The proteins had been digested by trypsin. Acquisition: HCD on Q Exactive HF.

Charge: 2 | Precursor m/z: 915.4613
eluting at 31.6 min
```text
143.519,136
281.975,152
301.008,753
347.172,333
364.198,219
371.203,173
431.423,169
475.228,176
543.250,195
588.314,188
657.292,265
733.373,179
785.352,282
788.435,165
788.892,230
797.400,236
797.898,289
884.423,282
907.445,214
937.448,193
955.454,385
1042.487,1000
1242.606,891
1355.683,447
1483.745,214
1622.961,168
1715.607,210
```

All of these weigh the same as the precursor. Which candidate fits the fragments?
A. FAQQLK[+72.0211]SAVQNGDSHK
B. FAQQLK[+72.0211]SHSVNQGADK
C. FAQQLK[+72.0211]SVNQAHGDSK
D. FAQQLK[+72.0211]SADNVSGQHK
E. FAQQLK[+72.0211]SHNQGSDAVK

Candidate A, FAQQLK[+72.0211]SAVQNGDSHK. b and y ions matched to peaks: 14 for A, 9 for B, 10 for C, 10 for D and 9 for E.

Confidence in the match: fairly confident
Ion assignments:
| m/z | ion |
|---|---|
| 347.172 | b3+ |
| 371.203 | y3+ |
| 475.228 | b4+ |
| 543.250 | y5+ |
| 588.314 | b5+ |
| 657.292 | y6+ |
| 733.373 | y13-H2O++ |
| 785.352 | y7+ |
| 788.435 | b6+ |
| 797.400 | y14-H2O++ |
| 797.898 | y14-NH3++ |
| 884.423 | y8+ |
| 937.448 | y9-H2O+ |
| 955.454 | y9+ |
| 1042.487 | y10+ |
| 1242.606 | y11+ |
| 1355.683 | y12+ |
| 1483.745 | y13+ |